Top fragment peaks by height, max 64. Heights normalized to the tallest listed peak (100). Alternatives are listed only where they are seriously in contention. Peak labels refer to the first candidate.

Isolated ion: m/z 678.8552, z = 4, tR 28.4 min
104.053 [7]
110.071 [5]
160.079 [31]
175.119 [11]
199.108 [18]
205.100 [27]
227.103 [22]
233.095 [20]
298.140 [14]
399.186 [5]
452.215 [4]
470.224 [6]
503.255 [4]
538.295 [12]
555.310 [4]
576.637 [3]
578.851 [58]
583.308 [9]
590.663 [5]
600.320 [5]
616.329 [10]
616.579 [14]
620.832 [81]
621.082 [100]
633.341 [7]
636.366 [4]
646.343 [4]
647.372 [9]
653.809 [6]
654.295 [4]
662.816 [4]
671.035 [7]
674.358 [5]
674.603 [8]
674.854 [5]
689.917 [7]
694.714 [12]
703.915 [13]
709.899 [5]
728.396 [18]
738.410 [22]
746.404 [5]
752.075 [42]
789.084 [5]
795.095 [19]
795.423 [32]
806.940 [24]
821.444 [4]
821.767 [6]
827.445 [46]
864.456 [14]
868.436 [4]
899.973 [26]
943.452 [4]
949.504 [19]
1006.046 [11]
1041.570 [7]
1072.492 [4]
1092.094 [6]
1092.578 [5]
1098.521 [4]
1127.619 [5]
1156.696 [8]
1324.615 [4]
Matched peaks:
- y1, 175.119
- y10, 1156.696
- y10²⁺, 578.851
- y11²⁺, 636.366
- y12²⁺, 709.899
- y13²⁺, 738.410
- y14²⁺, 806.940
- y14³⁺, 538.295
- y15²⁺, 864.456
- y15³⁺, 576.637
- y16²⁺, 899.973
- y16³⁺, 600.320
- y17²⁺, 949.504
- y17³⁺, 633.341
- y18²⁺, 1006.046
- y18³⁺, 671.035
- y19²⁺, 1041.570
- y19³⁺, 694.714
- y20²⁺, 1092.094
- y20³⁺, 728.396
- y21²⁺, 1127.619
- y21³⁺, 752.075
- y22³⁺, 795.095
- y23³⁺, 827.445
- y23⁴⁺, 620.832
- b2, 233.095
- a2, 205.100
- p-H2O⁴⁺, 674.358
- p-NH3⁴⁺, 674.603
- internal-TP, 199.108
- internal-PE, 227.103
- internal-PEA, 298.140
- internal-TPEA, 399.186
- internal-PEATA, 470.224
- internal-PEATAL, 583.308
- Imm-M, 104.053
- Imm-H, 110.071
- y23⁴⁺ iso1, 621.082
- p-NH3⁴⁺ iso1, 674.854
- y22³⁺ iso1, 795.423
First choice: MTPEATALVADHGFDPVYGARPLKR - confident, 99%
Mods: none | Elemental formula: C121H190N34O35S | Monoisotopic mass: 2711.3854 Da | Explained intensity: 82% | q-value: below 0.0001 | Protein: Chaperone protein ClpB (clpB, B2UQD4) | Location: 795-819 | Protein's organism: Akkermansia muciniphila | Neutral mass: 2711.392 Da

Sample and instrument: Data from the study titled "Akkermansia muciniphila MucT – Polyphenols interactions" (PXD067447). Material from Akkermansia muciniphila ATCC BAA-835 was analysed. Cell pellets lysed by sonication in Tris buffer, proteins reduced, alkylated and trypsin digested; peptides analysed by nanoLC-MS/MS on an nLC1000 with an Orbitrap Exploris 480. Recorded for this sample: strain: MucT (ATCC BAA-835); material: cells; medium: basal medium; treatment: vehicle control; time: 12 h. The enzyme used for digestion was trypsin. Tandem mass spectra were obtained on Orbitrap Exploris 480 by means of HCD fragmentation.